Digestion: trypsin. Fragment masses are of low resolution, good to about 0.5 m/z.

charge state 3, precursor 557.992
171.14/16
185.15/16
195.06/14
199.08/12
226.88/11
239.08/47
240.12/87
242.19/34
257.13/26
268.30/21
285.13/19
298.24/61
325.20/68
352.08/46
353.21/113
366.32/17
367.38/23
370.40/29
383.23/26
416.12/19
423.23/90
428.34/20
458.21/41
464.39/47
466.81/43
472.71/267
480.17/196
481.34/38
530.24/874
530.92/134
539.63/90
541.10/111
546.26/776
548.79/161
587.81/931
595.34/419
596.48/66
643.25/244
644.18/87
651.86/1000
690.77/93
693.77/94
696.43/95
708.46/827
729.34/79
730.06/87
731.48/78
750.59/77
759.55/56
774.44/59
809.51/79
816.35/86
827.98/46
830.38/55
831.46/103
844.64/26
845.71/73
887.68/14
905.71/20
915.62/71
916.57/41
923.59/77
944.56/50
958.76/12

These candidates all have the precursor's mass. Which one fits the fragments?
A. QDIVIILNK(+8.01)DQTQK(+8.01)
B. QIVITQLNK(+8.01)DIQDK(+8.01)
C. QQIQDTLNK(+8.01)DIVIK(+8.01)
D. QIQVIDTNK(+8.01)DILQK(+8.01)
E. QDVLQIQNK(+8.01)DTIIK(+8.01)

(C)
Series b and y, matched ions: 2 for A, 2 for B, 18 for C, 6 for D and 4 for E.

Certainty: very strong, 99%
Ions assigned: 268.30: y2+, 367.38: y3+, 595.34: y5+, 731.48: y6+, 845.71: y7+, 423.23: y7++, 587.81: y10++, 651.86: y11++, 708.46: y12++, 472.71: y12+++, 257.13: b2+, 370.40: b3+, 539.63: b9++, 759.55: b13++, 239.08: b2-H2O+, 240.12: b2-NH3+, 353.21: b3-NH3+, 696.43: b6-H2O+, 809.51: b7-H2O+, 530.24: y9++ or b9-H2O++, 596.48: y5+ 13C